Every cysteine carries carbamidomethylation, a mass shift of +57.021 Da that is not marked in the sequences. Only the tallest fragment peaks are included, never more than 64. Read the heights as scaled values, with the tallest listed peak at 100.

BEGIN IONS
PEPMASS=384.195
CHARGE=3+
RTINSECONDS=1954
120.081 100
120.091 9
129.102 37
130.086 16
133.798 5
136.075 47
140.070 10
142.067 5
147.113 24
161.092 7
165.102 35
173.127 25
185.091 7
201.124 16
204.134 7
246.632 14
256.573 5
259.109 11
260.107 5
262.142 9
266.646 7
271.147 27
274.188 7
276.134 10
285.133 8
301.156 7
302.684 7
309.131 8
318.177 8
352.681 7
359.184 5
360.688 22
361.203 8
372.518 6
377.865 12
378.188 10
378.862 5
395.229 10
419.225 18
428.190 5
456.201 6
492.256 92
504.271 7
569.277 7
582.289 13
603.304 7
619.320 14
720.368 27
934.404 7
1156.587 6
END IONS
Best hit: GNHFLYTNGK
ID confidence: 0.90
Theoretical neutral mass: 1149.5567 Da | Matched intensity: 38% | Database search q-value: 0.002 | Neutral mass: 1149.563 Da | Order taken from the database: G1-H3
Fragment matches: 120.081 is immonium F, 136.075 is immonium Y, 129.102 is y1-H2O, 147.113 is y1, 419.225 is y4, 130.086 is y1-NH3, 582.289 is y5, 378.188 is precursor-H2O 3+, 318.177 is y3, 309.131 is b3, 204.134 is y2, 456.201 is b4

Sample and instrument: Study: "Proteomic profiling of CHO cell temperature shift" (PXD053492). Sample source (organism): Cricetulus griseus. Digestion enzyme: trypsin. Fragmentation was carried out by HCD, with Orbitrap Eclipse as the instrument.